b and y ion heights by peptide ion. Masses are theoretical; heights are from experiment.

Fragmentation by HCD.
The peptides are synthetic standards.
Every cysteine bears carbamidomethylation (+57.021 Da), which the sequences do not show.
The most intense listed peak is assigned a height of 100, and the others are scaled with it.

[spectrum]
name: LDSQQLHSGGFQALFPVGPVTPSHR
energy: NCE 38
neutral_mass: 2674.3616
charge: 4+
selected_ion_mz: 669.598
175.119 27.5 y1+
229.118 29.4 b2+
248.635 8.1 y4++
299.159 4.1 y5++
312.178 7.3 y2+
316.150 3.5 b3+
397.219 16.6 y7++
399.210 7.7 y3+
425.730 20.6 y8++
444.209 3.4 b4+
475.264 3.5 y9++
483.736 1.6 b9++
496.263 84.0 y4+
512.246 4.9 b10++
523.791 27.8 y10++
572.267 16.1 b5+
585.781 10.8 b11++
597.310 65.5 y5+
649.810 23.1 b12++
685.328 32.1 b13++
696.379 21.0 y6+
741.870 2.3 b14++
793.432 56.2 y7+
815.405 1.8 b15++
822.410 7.0 b7+
834.424 3.5 b24+++
850.453 100.0 y8+
909.442 5.3 b8+
949.521 26.3 y9+
966.464 4.3 b9+
1023.485 7.1 b10+
1046.574 62.3 y10+
1170.554 10.4 b11+
1193.643 8.1 y11+
1298.612 3.8 b12+
1369.650 11.3 b13+
1482.734 2.5 b14+
1629.802 2.0 b15+

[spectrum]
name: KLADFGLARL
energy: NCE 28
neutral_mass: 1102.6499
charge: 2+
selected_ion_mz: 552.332
132.102 0.6 y1+
242.186 12.9 b2+
288.203 1.3 y2+
313.223 6.2 b3+
338.711 0.3 y6++
359.240 4.4 y3+
428.250 16.6 b4+
472.324 2.8 y4+
486.785 6.6 b9++
488.285 1.2 y9++
529.346 23.0 y5+
575.319 4.8 b5+
632.340 1.1 b6+
676.414 45.5 y6+
745.424 2.1 b7+
791.441 26.2 y7+
816.461 1.4 b8+
862.478 100.0 y8+
975.562 54.0 y9+

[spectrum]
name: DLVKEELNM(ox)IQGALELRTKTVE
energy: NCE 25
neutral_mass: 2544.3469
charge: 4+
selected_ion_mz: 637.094
148.060 6.7 y1+
229.118 14.7 b2+
247.129 0.9 y2+
328.187 4.0 b3+
414.229 0.6 b7++
423.756 2.7 y7++
448.921 4.8 y12+++
471.251 8.8 b8++
486.616 4.4 y13+++
488.277 1.6 y8++
535.627 7.2 y14+++
544.768 46.6 b9++
573.642 8.1 y15+++
580.338 3.5 y10++
601.310 4.3 b10++
608.848 55.5 y11++
611.336 3.2 y16+++
672.878 100.0 y12++
697.365 1.0 y18+++
714.367 6.3 b6+
729.420 39.4 y13++
740.063 6.1 y19+++
767.082 1.0 b20+++
773.086 20.1 y20+++
802.937 8.4 y14++
827.451 7.6 b7+
859.959 2.9 y15++
941.494 6.9 b8+
1088.529 7.3 b9+
1201.613 1.4 b10+

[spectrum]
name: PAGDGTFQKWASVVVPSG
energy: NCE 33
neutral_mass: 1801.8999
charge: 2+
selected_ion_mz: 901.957
163.071 5.9 y2+
169.097 8.9 b2+
226.119 4.1 b3+
260.124 100.0 y3+
341.146 13.8 b4+
359.193 10.5 y4+
398.167 1.3 b5+
499.215 3.8 b6+
515.290 0.8 y10++
544.762 2.4 b10++
580.280 6.5 b11++
623.796 6.6 b12++
646.283 5.5 b7+
673.330 9.6 b13++
722.865 4.6 b14++
774.342 11.0 b8+
901.478 4.0 y9+
902.437 11.7 b9+
1088.516 4.4 b10+
1159.553 8.7 b11+
1246.585 3.7 b12+
1345.654 6.6 b13+
1444.722 7.1 b14+
1543.790 6.2 b15+

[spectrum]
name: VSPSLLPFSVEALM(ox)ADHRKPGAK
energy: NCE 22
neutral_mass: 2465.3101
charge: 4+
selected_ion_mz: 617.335
147.113 3.0 y1+
187.108 32.1 b2+
376.198 1.5 y10+++
397.243 2.1 y7++
484.277 2.2 b5+
513.608 3.3 y14+++
542.619 3.4 y15+++
563.793 1.9 y10++
597.361 3.2 b6+
620.335 8.0 y11++
623.993 20.1 y17+++
655.854 9.4 y12++
661.688 9.4 y18+++
699.382 3.6 y19+++
720.375 17.8 y13++
728.393 5.3 y20+++
760.744 100.0 y21+++
769.909 5.7 y14++
789.755 8.8 y22+++
813.425 6.4 y15++
935.486 13.4 y17++
992.028 2.4 y18++
1092.086 2.8 y20++

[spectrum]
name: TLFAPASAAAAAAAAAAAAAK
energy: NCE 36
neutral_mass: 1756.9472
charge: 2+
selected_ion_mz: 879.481
147.113 8.7 y1+
215.139 100.0 b2+
218.150 6.2 y2+
289.187 11.0 y3+
360.224 11.8 y4+
362.207 44.4 b3+
431.261 13.2 y5+
433.245 7.4 b4+
502.298 15.5 y6+
573.336 13.9 y7+
644.373 17.6 y8+
663.362 2.4 y17++
715.410 19.1 y9+
786.447 20.5 y10+
857.484 24.7 y11+
928.521 22.8 y12+
999.558 19.1 y13+
1070.595 7.2 y14+
1157.627 12.4 y15+
1228.664 6.1 y16+
1325.717 32.6 y17+
1396.754 3.3 y18+

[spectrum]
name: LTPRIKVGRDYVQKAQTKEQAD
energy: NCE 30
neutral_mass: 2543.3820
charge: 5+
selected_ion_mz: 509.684
134.045 65.8 y1+
205.082 36.8 y2+
215.139 100.0 b2+
333.140 3.5 y3+
404.774 4.0 b7++
445.714 7.0 y8++
509.762 39.3 y9++
590.278 10.9 y5+
612.646 15.6 y16+++
655.345 11.1 y17+++
691.326 31.5 y6+
699.914 6.0 b12++
763.944 6.0 b13++
819.384 19.3 y7+
890.421 16.9 y8+
1018.516 4.9 y9+